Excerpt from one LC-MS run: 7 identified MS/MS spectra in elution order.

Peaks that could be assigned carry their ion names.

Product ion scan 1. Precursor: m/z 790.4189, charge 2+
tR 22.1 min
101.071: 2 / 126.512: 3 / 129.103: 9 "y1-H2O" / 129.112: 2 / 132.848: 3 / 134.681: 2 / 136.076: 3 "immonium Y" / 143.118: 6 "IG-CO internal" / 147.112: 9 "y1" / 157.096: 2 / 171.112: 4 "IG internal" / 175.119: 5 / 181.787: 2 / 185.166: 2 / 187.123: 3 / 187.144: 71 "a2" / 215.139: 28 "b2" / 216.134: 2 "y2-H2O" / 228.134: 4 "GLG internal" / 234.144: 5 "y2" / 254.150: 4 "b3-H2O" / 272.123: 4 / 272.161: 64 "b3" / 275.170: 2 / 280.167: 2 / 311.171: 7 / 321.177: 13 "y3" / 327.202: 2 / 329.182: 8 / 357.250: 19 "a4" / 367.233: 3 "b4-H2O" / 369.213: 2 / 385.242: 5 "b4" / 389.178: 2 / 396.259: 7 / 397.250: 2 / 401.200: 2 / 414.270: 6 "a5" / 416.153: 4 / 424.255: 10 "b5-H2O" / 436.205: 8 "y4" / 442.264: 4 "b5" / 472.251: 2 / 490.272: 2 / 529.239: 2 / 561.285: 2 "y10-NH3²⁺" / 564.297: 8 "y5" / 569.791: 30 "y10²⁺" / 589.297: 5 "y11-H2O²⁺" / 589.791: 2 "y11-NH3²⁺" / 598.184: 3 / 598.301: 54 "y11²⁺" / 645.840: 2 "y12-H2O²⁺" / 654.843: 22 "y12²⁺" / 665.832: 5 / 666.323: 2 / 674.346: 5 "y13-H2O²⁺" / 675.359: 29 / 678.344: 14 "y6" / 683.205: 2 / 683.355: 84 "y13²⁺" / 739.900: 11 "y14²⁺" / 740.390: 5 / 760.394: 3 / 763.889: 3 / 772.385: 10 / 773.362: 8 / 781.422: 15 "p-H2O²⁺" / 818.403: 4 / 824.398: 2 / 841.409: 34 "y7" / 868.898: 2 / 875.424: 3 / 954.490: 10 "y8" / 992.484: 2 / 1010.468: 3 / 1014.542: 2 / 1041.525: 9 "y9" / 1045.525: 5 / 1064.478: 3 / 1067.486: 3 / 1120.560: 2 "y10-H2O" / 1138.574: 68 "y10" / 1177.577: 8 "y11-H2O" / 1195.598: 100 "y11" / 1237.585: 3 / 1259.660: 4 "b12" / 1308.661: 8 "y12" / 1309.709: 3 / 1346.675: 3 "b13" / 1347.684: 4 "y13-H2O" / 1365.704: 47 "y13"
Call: TIGLGPSIYNKDSSK - high
Monoisotopic mass: 1578.8253 Da; Precursor neutral mass: 1578.823 Da; Peptide ends: one end was not made by the enzyme

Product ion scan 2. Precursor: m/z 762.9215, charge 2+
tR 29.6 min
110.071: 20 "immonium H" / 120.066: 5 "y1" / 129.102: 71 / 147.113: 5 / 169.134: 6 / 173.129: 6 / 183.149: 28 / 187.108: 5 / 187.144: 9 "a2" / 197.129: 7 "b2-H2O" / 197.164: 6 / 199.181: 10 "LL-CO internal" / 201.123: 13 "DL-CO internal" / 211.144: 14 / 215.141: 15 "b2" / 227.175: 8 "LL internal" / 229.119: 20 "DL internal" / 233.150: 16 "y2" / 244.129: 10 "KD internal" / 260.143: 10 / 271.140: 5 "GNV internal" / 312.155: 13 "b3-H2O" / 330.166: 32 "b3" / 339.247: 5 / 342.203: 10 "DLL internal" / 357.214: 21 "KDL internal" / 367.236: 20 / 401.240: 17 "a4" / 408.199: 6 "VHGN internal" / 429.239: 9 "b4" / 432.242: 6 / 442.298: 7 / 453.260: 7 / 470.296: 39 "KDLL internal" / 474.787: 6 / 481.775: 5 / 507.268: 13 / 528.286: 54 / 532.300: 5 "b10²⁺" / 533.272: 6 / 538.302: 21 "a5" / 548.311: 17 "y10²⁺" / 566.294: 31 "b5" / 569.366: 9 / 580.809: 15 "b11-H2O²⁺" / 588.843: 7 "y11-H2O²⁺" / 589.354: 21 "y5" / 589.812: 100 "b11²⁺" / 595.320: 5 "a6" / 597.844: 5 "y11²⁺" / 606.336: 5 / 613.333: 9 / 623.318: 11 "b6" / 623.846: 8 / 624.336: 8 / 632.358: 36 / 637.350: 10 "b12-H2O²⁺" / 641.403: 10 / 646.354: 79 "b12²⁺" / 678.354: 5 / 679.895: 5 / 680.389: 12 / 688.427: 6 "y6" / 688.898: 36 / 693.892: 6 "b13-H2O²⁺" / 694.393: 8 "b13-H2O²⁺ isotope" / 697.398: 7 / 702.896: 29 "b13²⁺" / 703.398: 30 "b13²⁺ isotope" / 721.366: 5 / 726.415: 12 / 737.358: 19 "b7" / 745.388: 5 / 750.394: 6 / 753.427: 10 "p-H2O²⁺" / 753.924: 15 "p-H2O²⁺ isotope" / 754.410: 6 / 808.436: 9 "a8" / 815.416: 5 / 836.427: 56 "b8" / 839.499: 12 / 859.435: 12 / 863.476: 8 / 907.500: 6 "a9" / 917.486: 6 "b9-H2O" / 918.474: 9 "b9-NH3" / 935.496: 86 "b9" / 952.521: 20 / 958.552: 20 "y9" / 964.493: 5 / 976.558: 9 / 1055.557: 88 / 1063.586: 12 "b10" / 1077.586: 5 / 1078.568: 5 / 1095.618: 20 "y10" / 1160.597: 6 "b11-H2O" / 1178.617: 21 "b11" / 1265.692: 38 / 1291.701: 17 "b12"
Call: LTDVHGNVVKDLLT with an M+1 precursor - fairly high
Monoisotopic mass: 1522.8355 Da; Precursor neutral mass: 1523.828 Da (M+1 peak)

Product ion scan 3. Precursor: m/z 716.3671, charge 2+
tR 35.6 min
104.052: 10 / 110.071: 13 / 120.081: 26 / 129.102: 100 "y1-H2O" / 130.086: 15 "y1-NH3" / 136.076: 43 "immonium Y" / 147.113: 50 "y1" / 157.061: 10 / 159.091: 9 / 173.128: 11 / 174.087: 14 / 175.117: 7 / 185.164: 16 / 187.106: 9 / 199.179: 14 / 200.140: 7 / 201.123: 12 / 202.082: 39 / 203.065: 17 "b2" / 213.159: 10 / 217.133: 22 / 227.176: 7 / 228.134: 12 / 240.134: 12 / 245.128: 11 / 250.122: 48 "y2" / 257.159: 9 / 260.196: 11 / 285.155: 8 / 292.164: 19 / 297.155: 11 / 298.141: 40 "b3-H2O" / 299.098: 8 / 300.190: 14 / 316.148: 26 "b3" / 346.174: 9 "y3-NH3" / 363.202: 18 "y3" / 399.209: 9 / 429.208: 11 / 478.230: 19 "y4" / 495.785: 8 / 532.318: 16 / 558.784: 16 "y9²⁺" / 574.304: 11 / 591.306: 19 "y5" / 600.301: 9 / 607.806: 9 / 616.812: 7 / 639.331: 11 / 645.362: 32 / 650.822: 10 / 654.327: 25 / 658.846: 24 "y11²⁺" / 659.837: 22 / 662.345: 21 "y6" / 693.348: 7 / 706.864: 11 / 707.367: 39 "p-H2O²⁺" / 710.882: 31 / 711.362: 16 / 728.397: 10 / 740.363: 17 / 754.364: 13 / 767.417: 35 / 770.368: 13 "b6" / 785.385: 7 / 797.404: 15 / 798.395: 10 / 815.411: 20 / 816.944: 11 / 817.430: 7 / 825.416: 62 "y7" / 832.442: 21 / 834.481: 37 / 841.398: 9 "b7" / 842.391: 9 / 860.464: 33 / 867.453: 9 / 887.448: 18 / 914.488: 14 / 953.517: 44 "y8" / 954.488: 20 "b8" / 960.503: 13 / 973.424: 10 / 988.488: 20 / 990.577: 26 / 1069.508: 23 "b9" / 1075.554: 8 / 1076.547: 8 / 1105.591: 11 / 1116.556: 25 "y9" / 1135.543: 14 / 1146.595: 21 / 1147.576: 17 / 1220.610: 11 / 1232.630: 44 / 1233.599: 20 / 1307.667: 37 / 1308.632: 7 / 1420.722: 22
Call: DSLYKYAIDICK - fairly high
Precursor neutral mass: 1430.720 Da

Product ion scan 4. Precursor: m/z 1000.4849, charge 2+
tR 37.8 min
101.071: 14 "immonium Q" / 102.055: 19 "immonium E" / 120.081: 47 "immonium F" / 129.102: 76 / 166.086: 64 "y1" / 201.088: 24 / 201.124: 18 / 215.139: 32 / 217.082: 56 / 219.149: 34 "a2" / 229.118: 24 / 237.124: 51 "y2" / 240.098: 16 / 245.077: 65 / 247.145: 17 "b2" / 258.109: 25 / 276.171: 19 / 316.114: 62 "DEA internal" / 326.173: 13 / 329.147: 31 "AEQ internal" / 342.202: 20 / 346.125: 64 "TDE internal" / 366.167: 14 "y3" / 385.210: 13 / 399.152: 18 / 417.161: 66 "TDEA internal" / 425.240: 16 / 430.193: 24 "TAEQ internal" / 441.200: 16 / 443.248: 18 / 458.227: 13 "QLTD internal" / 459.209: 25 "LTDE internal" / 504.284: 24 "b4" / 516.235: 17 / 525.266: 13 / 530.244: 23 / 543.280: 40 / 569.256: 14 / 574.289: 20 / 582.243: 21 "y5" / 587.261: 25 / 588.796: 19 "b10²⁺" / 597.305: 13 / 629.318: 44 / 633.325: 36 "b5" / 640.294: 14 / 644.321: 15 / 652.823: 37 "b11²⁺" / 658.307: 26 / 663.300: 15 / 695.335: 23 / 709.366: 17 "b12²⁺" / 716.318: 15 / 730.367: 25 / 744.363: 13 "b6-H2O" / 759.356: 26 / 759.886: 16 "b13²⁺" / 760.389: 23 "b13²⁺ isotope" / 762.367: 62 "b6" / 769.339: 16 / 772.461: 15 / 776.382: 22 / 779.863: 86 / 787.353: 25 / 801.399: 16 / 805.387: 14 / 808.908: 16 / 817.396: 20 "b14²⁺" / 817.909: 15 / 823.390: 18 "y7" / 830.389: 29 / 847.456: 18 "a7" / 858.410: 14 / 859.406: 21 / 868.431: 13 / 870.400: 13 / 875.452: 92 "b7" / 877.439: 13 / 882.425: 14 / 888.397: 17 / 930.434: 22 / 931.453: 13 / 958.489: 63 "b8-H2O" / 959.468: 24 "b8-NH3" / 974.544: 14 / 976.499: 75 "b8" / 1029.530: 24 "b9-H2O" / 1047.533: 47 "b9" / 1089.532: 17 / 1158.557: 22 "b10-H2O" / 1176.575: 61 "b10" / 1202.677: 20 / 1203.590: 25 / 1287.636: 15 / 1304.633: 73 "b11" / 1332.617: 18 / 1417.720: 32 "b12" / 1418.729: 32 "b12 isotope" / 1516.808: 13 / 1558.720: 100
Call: VFKEEELTAEQLTDEAF with an M+1 precursor - high
Monoisotopic mass: 1997.9470 Da; Precursor neutral mass: 1998.955 Da (M+1 peak)

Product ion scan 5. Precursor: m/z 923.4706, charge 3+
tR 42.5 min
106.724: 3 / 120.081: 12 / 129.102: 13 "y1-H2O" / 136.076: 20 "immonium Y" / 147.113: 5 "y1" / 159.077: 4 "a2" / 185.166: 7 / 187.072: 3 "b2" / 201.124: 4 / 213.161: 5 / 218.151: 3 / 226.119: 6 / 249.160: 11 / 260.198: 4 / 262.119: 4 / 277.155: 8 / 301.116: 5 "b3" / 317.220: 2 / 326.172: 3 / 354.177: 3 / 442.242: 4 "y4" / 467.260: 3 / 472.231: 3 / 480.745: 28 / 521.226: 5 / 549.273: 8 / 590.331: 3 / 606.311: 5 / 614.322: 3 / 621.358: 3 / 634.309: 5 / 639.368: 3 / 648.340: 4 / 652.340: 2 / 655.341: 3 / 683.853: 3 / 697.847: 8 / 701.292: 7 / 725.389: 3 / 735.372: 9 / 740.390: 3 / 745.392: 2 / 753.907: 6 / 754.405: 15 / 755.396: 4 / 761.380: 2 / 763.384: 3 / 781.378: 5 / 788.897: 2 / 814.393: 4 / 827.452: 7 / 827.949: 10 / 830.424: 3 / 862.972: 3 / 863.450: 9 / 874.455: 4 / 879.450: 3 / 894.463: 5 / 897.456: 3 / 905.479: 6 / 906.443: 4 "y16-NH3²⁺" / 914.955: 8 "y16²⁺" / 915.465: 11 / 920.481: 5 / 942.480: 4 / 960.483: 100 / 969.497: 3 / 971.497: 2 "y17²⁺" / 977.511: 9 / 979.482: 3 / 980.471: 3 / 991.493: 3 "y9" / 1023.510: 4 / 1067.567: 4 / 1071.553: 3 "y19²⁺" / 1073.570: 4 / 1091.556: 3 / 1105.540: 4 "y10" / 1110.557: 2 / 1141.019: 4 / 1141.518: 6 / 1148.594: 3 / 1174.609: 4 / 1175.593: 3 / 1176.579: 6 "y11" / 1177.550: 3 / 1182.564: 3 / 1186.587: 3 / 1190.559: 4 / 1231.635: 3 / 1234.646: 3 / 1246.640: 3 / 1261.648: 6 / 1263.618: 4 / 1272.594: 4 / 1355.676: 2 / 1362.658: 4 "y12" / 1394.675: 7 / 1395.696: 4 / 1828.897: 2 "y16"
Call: DANPDIVTLPQQLWANGYETVHTGK with an M+1 precursor - fairly high
Monoisotopic mass: 2766.3613 Da; Precursor neutral mass: 2767.390 Da (M+1 peak)

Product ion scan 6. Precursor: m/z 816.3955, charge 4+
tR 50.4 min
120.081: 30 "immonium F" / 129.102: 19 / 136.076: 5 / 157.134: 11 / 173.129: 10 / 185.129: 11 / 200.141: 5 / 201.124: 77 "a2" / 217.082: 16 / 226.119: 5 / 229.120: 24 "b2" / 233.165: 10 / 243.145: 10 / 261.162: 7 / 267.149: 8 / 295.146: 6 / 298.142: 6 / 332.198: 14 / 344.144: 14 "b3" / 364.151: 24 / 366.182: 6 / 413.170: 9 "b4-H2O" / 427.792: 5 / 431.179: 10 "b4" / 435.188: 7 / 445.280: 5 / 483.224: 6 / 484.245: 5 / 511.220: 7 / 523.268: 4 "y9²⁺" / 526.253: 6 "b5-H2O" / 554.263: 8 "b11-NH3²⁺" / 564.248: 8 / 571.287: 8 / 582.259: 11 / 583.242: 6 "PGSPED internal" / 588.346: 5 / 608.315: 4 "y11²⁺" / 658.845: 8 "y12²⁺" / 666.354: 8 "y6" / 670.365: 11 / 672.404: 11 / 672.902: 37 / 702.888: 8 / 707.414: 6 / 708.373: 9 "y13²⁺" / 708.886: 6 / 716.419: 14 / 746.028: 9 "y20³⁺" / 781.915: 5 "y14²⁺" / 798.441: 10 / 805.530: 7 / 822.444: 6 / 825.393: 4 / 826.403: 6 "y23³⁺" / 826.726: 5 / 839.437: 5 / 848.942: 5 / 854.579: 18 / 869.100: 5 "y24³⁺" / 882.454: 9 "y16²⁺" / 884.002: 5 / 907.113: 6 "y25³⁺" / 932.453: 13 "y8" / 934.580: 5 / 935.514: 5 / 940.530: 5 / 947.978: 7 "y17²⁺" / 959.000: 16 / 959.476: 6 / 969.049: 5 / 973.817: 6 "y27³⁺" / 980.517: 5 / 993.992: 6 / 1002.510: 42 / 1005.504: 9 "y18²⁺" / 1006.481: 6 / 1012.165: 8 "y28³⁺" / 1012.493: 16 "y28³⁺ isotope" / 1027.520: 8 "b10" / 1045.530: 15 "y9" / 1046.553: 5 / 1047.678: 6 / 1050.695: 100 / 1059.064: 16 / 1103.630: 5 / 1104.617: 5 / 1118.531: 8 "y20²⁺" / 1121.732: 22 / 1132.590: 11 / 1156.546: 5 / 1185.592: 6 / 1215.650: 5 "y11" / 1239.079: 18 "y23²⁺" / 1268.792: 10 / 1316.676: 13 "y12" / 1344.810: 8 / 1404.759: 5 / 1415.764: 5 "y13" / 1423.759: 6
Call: DLDSINKPGSPEDMSNFVTAVIHEGSFDKL - high
Monoisotopic mass: 3261.5500 Da; Precursor neutral mass: 3261.553 Da; Peptide ends: one end was not made by the enzyme

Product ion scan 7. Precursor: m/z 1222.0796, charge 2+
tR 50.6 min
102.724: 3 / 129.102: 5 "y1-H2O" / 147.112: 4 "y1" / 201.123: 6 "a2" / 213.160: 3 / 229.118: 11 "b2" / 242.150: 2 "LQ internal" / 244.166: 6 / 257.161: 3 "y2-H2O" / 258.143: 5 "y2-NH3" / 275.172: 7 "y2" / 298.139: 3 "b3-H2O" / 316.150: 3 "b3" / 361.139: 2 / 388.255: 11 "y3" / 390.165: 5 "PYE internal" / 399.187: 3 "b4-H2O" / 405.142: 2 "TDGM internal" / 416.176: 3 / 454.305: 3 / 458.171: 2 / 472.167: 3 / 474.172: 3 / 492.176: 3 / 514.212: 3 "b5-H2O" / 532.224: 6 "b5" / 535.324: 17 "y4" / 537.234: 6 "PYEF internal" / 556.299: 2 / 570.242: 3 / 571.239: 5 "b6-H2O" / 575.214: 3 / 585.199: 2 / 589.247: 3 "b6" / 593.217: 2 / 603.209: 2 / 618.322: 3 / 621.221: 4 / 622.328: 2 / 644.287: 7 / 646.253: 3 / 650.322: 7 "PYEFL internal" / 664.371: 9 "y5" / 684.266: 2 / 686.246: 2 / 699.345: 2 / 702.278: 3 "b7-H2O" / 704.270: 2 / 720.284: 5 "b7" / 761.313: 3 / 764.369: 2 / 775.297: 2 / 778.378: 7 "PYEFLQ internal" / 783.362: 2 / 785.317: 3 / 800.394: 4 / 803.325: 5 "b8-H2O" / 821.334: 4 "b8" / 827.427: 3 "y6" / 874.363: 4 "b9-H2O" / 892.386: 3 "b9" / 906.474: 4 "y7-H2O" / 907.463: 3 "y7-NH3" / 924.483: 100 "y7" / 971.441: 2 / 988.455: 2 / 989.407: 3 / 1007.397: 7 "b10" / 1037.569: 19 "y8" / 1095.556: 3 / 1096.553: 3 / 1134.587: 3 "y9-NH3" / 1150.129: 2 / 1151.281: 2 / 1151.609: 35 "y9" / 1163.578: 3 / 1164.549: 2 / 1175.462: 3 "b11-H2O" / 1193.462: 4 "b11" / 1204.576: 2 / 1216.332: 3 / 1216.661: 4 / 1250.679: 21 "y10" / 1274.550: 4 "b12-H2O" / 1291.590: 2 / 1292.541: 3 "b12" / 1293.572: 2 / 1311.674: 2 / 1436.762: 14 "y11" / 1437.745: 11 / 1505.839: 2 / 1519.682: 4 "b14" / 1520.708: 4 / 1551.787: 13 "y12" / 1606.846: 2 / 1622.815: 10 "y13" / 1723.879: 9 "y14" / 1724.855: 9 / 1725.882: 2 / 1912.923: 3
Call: VESTDGMTADWVNLPYEFLQK - high
Monoisotopic mass: 2442.1413 Da; Precursor neutral mass: 2442.145 Da; Peptide ends: one end was not made by the enzyme

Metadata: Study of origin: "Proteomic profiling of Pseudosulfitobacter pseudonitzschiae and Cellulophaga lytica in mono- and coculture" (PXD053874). The study's record names Cellulophaga lytica and Pseudosulfitobacter pseudonitzschiae. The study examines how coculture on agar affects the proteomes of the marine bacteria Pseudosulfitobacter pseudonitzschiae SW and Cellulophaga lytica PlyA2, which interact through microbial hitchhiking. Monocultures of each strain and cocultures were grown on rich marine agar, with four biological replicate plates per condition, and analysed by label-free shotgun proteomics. Sample details: material: cells from agar colonies; medium: RMAR agar (1.2% agar). Digestion protease: trypsin. The spectra come from Orbitrap Exploris 480, and fragmentation was by HCD.